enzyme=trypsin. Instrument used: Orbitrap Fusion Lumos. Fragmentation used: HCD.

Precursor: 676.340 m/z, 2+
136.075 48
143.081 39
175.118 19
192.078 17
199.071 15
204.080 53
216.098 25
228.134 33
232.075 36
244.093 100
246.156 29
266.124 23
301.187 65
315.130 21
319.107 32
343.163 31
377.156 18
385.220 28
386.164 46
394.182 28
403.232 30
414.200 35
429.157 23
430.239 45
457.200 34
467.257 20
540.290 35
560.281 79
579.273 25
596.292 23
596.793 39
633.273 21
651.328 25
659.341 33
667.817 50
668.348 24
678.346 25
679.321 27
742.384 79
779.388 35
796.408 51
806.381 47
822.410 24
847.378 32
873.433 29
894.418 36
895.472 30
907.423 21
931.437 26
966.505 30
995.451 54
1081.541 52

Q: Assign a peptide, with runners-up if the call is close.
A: (+43.01)-VQDAVQQHQQK, 0.90

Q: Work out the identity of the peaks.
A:
b1	143.081
internal QDA	315.130
y3-H2O	385.220
b3	386.164
internal QQH	394.182
y3	403.232
internal QDAV	414.200
b4	457.200
y4	540.290
y10-H2O 2+	596.292
y10-NH3 2+	596.793
y5-NH3	651.328
precursor-NH3 2+	667.817
y5	668.348
y6-NH3	779.388
y6	796.408
y7	895.472
b8-H2O	931.437
y8	966.505
y9	1081.541

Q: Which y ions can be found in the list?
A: y3, y4, y5, y6, y7, y8 and y9.

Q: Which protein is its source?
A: ATPase family AAA domain-containing protein 3A (ATAD3A, Q9NVI7), residues 558 to 568.